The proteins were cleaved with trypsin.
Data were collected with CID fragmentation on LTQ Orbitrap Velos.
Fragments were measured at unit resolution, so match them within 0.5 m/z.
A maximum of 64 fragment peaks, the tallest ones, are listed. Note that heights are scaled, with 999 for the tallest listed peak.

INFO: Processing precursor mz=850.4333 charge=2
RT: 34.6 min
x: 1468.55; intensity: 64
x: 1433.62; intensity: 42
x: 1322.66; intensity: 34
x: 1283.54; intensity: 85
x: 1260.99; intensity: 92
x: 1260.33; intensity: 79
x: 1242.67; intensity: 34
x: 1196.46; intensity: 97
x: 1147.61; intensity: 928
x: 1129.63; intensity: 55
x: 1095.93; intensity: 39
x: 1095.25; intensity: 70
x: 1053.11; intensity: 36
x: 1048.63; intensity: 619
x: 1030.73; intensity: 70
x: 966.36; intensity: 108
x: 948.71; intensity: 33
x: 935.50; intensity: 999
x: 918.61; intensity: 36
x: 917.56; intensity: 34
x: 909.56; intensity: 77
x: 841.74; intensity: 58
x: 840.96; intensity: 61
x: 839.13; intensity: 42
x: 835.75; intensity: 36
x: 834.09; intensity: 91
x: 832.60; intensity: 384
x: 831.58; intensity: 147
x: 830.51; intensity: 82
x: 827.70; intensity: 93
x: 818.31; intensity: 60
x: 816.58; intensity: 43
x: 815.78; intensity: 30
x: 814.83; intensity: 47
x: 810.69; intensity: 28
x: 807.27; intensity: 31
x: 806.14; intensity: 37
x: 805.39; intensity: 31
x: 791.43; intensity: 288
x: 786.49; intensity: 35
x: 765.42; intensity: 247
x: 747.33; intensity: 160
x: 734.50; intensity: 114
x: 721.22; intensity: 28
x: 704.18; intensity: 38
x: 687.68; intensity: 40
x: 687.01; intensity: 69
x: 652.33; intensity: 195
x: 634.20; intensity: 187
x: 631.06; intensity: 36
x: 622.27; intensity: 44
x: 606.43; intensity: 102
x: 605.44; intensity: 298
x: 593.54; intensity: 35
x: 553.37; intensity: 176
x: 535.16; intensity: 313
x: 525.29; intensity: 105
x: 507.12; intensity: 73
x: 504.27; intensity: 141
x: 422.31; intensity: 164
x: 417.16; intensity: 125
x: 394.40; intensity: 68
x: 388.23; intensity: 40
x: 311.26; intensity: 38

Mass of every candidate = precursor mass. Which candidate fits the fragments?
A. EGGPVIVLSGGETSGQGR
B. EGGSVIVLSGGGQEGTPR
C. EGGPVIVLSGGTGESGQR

EGGPVIVLSGGETSGQGR, candidate A. Matched ions (b and y): 19 for A, 1 for B and 12 for C.

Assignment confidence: very high, 99%
Explained peaks: 935.50 (y10); 1147.61 (y12); 1048.63 (y11); 535.16 (b6-H2O); 605.44 (y6); 791.43 (y8); 765.42 (b8); 652.33 (b7); 634.20 (b7-H2O); 553.37 (b6); 422.31 (b5-H2O); 747.33 (b8-H2O); 504.27 (y5); 417.16 (y4); 734.50 (y7); 966.36 (b11); 525.29 (a6); 606.43 (y6 M+1); 1196.46 (b13); 1260.99 (y13); 1283.54 (b14); 830.51 (y9-H2O); 909.56 (b10); 1129.63 (y12-H2O); 631.06 (y13²⁺); 1322.66 (b15-H2O); 1242.67 (y13-H2O); 917.56 (y10-H2O); 948.71 (b11-H2O)